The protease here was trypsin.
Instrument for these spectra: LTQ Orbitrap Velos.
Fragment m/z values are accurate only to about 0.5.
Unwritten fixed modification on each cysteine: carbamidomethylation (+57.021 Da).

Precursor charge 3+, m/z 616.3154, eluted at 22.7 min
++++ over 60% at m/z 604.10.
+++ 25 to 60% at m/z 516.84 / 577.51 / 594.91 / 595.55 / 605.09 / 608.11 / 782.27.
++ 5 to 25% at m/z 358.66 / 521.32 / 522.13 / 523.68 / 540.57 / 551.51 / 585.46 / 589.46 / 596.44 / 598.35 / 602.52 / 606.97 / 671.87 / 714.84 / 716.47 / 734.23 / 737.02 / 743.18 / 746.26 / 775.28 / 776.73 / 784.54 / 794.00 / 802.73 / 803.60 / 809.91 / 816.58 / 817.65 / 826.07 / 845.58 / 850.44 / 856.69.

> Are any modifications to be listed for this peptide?
Yes, the peptide has acetylation on the N-terminus and oxidation on M3.

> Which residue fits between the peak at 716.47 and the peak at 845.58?
The step is 129.11; glutamate (E) has residue mass 129.04 and matches it.

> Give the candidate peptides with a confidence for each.
  [+42.0106]-GEM[+15.9949]EQLKQEAEQLKK: 99%

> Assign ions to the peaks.
- y6, 716.47
- y7, 845.58
- y9²⁺, 551.51
- y10²⁺, 608.11
- y11²⁺, 671.87
- y13²⁺, 809.91
- b6, 746.26

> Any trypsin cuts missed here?
2 left uncut: after K7 and K14.

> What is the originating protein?
Guanine nucleotide-binding protein G(I)/G(S)/G(T) subunit beta-3 (Gnb3, P52287), residues 2 to 16.

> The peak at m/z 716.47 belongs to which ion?
m/z 716.47 corresponds to y6, i.e. the last 6 residues (AEQLKK), charge 1+.